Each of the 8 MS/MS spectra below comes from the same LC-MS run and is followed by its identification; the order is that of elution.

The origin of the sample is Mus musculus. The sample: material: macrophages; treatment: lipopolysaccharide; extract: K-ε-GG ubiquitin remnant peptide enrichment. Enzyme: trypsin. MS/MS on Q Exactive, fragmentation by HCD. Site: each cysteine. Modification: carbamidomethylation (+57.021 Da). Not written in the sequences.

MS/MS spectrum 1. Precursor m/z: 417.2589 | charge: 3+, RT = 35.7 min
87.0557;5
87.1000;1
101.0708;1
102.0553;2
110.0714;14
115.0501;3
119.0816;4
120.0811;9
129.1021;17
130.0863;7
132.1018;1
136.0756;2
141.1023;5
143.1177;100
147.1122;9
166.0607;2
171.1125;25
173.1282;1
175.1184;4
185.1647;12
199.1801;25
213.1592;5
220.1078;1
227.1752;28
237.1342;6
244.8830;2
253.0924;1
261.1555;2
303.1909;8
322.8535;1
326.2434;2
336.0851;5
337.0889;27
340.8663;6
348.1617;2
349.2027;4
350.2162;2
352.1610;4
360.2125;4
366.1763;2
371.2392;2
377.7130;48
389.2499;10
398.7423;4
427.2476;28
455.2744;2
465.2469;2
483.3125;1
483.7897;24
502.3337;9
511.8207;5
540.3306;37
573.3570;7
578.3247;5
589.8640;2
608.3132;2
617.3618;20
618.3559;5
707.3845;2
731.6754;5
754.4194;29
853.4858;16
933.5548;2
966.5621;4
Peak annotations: {"147.1122": "y1 +K", "389.2499": "y2 +K(gg)", "502.3337": "y3 +I", "617.3618": "y4 +D", "754.4194": "y5 +H", "377.7130": "y5^2+", "853.4858": "y6 +V", "427.2476": "y6^2+", "966.5621": "y7 +L", "483.7897": "y7^2+", "540.3306": "y8^2+ +I", "589.8640": "y9^2+ +V", "171.1125": "b2 +AV", "129.1021": "y1-H2O", "130.0863": "y1-NH3", "371.2392": "y2-H2O", "143.1177": "a2", "185.1647": "int. VI-CO", "199.1801": "int. IL-CO", "213.1592": "int. VI", "227.1752": "int. IL", "237.1342": "int. VH", "253.0924": "int. HD", "326.2434": "int. VIL", "350.2162": "int. LVH", "352.1610": "int. VHD", "366.1763": "int. HDI", "465.2469": "int. LVHD", "608.3132": "int. HDIK(gg)", "110.0714": "imm H"}
Best candidate: AVILVHDIK(gg)K (0.99)

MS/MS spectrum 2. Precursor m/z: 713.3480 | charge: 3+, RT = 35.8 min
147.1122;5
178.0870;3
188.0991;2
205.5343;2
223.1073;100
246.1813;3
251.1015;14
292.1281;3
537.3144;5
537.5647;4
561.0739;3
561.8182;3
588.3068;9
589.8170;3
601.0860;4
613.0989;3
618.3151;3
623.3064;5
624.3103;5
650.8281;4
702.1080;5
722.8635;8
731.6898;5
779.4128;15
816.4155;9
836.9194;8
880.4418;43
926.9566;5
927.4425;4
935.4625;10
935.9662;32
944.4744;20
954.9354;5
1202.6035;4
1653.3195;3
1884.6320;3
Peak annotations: {"147.1122": "y1 +K", "246.1813": "y2 +V", "588.3068": "y5 +NNN", "816.4155": "y7 +DI", "1202.6035": "y10 +EEK", "722.8635": "y11^2+ +K(gg)", "779.4128": "y12^2+ +L", "836.9194": "y13^2+ +D", "880.4418": "y14^2+ +S", "944.4744": "y15^2+ +Q", "251.1015": "b2 +SY", "935.4625": "y15-H2O^2+", "935.9662": "y15-NH3^2+", "223.1073": "a2", "292.1281": "int. YQ"}
Best candidate: SYQSDLK(gg)EEKDINNNVK (0.95)

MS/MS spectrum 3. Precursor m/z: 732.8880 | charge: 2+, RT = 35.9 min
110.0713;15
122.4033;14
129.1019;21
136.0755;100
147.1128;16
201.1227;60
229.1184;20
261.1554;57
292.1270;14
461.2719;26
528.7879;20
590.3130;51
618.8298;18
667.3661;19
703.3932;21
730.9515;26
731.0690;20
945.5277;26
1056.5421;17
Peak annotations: {"147.1128": "y1 +K", "261.1554": "y2 +N", "461.2719": "y4 +TV", "590.3130": "y5 +E", "703.3932": "y6 +I", "945.5277": "y7 +K(gg)", "618.8298": "y9^2+ +YQ", "229.1184": "b2 +EV", "129.1019": "y1-H2O", "528.7879": "y8-NH3^2+", "201.1227": "a2", "292.1270": "int. YQ", "136.0755": "imm Y"}
Best candidate: EVYQK(gg)IETVNK (0.99)

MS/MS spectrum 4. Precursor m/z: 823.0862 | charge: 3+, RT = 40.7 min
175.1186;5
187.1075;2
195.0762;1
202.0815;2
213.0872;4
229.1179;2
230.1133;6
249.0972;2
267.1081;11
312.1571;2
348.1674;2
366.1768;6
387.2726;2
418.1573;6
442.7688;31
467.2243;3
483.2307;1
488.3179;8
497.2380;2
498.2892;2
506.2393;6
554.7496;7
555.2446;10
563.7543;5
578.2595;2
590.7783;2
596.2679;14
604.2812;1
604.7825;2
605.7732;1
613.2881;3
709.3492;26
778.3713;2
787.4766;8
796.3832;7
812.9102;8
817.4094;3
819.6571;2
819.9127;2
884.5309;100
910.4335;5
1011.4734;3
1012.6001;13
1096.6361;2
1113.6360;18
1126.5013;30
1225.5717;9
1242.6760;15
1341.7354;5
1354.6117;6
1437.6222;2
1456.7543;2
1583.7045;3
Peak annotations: {"175.1186": "y1 +R", "387.2726": "y3 +VI", "488.3179": "y4 +T", "787.4766": "y6 +GK(gg)", "884.5309": "y7 +P", "442.7688": "y7^2+", "1113.6360": "y9 +TQ", "1242.6760": "y10 +E", "1341.7354": "y11 +V", "267.1081": "b2 +HE", "366.1768": "b3 +V", "467.2243": "b4 +T", "596.2679": "b5 +E", "709.3492": "b6 +I", "796.3832": "b7 +S", "910.4335": "b8 +N", "1011.4734": "b9 +T", "506.2393": "b9^2+", "1126.5013": "b10 +D", "563.7543": "b10^2+", "1225.5717": "b11 +V", "613.2881": "b11^2+", "1354.6117": "b12 +E", "1583.7045": "b14 +TQ", "498.2892": "y8-NH3^2+", "249.0972": "b2-H2O", "348.1674": "b3-H2O", "578.2595": "b5-H2O", "778.3713": "b7-H2O", "497.2380": "b9-H2O^2+", "554.7496": "b10-H2O^2+", "555.2446": "b10-NH3^2+", "604.2812": "b11-H2O^2+", "817.4094": "p-NH3^3+", "202.0815": "int. SN", "229.1179": "int. EV", "230.1133": "int. TQ", "418.1573": "int. SNTD"}
Best candidate: HEVTEISNTDVETQPGK(gg)TVIR (0.99)

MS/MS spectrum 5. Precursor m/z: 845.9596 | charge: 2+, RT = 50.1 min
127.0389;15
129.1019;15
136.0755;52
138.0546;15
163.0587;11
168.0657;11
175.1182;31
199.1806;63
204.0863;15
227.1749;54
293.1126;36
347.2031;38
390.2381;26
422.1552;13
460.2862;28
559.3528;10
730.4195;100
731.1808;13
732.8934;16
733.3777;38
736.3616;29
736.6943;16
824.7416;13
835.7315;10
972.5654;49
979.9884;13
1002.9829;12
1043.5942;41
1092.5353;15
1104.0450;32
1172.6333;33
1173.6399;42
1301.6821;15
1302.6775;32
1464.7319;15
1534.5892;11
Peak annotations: {"175.1182": "y1 +R", "347.2031": "y3 +TA", "460.2862": "y4 +L", "559.3528": "y5 +V", "730.4195": "y7 +GN", "972.5654": "y8 +K(gg)", "1043.5942": "y9 +A", "1172.6333": "y10 +E", "1301.6821": "y11 +E", "1464.7319": "y12 +Y", "227.1749": "b2 +LL", "390.2381": "b3 +Y", "199.1806": "a2", "293.1126": "int. YE", "422.1552": "int. YEE", "136.0755": "imm Y", "1173.6399": "y10 isotope"}
Best candidate: LLYEEAK(gg)GNVLTAR (0.99)

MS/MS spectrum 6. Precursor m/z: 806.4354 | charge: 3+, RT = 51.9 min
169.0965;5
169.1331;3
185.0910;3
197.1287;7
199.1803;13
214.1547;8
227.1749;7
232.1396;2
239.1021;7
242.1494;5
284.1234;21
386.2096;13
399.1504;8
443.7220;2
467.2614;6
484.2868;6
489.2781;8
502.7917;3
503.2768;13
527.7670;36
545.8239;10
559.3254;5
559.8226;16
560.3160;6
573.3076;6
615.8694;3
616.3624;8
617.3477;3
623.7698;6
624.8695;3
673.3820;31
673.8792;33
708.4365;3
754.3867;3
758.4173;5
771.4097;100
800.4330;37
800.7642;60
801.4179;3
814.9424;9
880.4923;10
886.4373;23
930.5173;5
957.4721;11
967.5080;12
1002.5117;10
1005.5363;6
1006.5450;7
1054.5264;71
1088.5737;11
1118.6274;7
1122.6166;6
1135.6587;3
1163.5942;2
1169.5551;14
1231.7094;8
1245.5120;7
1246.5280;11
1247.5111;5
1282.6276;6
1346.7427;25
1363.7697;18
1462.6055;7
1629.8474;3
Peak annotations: {"232.1396": "y2 +GR", "573.3076": "y5 +NNL", "771.4097": "y7 +PT", "386.2096": "y7^2+", "886.4373": "y8 +D", "443.7220": "y8^2+", "957.4721": "y9 +A", "1054.5264": "y10 +P", "527.7670": "y10^2+", "1169.5551": "y11 +D", "1282.6276": "y12 +L", "967.5080": "y18^2+", "1088.5737": "y19^2+ +K(gg)", "242.1494": "b2 +QL", "484.2868": "b3 +K(gg)", "1135.6587": "b9", "624.8695": "b10^2+ +L", "1363.7697": "b11 +D", "754.3867": "y7-NH3", "467.2614": "b3-NH3", "1005.5363": "b8-NH3", "503.2768": "b8-NH3^2+", "1118.6274": "b9-NH3", "559.3254": "b9-H2O^2+", "559.8226": "b9-NH3^2+", "1231.7094": "b10-NH3", "615.8694": "b10-H2O^2+", "616.3624": "b10-NH3^2+", "1346.7427": "b11-NH3", "673.3820": "b11-H2O^2+", "673.8792": "b11-NH3^2+", "1629.8474": "b14-NH3", "814.9424": "b14-H2O^2+", "214.1547": "a2", "800.4330": "p-H2O^3+", "800.7642": "p-NH3^3+", "169.0965": "int. PA", "199.1803": "int. II-CO", "227.1749": "int. II", "284.1234": "int. DPA", "399.1504": "int. DPAD", "1006.5450": "b8-NH3 isotope"}
Best candidate: QLK(gg)GDRPIILDPADPTNNLGR (0.99)

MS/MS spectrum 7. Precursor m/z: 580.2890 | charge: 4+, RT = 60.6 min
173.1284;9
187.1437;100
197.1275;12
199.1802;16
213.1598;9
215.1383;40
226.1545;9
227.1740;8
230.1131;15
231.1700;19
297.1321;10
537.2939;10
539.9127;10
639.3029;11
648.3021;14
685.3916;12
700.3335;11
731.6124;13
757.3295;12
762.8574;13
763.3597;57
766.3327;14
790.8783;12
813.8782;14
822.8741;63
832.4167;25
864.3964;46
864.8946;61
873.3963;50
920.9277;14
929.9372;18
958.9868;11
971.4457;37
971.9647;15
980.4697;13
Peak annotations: {"231.1700": "y2 +IV", "766.3327": "b12^2+", "822.8741": "b13^2+ +I", "873.3963": "b14^2+ +T", "929.9372": "b15^2+ +L", "980.4697": "b16^2+ +T", "213.1598": "y2-H2O", "757.3295": "b12-H2O^2+", "864.3964": "b14-H2O^2+", "920.9277": "b15-H2O^2+", "187.1437": "int. TI-CO", "197.1275": "int. TI-H2O", "215.1383": "int. TI", "230.1131": "int. TQ", "864.8946": "b14-H2O^2+ isotope"}
Best candidate: TM(ox)DRFDDHK(gg)GPTITLTQIV (0.90)

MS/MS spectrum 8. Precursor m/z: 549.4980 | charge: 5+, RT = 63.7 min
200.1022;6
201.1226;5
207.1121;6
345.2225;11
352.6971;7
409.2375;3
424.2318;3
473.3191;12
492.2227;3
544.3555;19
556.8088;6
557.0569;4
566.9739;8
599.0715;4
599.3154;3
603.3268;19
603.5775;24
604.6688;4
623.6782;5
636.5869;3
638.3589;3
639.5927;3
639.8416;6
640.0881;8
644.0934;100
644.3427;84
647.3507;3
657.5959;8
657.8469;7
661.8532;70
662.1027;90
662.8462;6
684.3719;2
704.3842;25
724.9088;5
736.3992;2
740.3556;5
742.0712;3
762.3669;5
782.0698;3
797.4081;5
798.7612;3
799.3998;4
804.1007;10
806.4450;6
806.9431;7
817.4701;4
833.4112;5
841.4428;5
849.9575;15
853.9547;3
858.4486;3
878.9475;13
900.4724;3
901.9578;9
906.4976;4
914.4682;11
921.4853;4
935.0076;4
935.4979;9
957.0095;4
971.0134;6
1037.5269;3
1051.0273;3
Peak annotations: {"345.2225": "y3 +AVR", "473.3191": "y4 +K", "544.3555": "y5 +A", "704.3842": "y6 +C", "352.6971": "y6^2+", "817.4701": "y7 +I", "409.2375": "y7^2+", "724.9088": "y12^2+", "806.4450": "y13^2+ +Y", "849.9575": "y14^2+ +S", "566.9739": "y14^3+", "906.4976": "y15^2+ +L", "604.6688": "y15^3+", "935.0076": "y16^2+ +G", "623.6782": "y16^3+", "647.3507": "y17^3+ +A", "742.0712": "y19^3+ +RQ", "804.1007": "y20^3+ +W", "858.4486": "y21^3+ +Y", "841.4428": "y14-NH3^2+", "914.4682": "b8-H2O", "806.9431": "y13^2+ isotope"}
Best candidate: VAYWRQAGLSYIRFSQICAKAVR (0.99)